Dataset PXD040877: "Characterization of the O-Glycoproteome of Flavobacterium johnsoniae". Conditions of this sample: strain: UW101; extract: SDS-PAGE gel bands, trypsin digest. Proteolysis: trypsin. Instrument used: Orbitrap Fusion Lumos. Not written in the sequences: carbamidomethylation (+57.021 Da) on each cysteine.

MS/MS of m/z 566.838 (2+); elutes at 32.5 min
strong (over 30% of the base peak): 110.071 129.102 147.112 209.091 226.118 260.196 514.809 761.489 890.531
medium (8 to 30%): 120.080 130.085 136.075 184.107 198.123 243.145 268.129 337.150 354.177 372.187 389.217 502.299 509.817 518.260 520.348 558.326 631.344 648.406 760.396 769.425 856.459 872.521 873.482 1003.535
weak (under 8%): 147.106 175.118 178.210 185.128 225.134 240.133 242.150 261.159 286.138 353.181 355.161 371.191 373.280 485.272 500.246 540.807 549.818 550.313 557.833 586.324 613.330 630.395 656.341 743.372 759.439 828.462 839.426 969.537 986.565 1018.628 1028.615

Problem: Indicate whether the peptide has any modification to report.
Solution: No, none to report.

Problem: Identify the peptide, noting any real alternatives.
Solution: NKELQFLIK (secure, 99%)

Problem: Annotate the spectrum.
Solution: 120.080 = imm F, 129.102 = y_1-H2O, 130.085 = y_1-NH3, 147.112 = y_1, 225.134 = b_2-H2O, 226.118 = b_2-NH3, 242.150 = internal-LQ, 243.145 = b_2, 260.196 = y_2, 261.159 = internal-FL, 353.181 = internal-ELQ-H2O, 354.177 = b_3-H2O, 355.161 = b_3-NH3, 371.191 = internal-ELQ, 372.187 = b_3, 373.280 = y_3, 389.217 = internal-LQF, 485.272 = b_4, 502.299 = internal-LQFL, 509.817 = y_8²⁺, 518.260 = internal-ELQF, 520.348 = y_4, 557.833 = precursor-H2O²⁺, 558.326 = precursor-NH3²⁺, 613.330 = b_5, 648.406 = y_5, 743.372 = b_6-NH3, 760.396 = b_6, 761.489 = y_6, 856.459 = b_7-NH3, 872.521 = y_7-H2O, 873.482 = b_7, 890.531 = y_7, 969.537 = b_8-NH3, 986.565 = b_8, 1018.628 = y_8

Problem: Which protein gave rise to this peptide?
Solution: histidine kinase (Fjoh_2085, A5FI60), residues 441 to 449.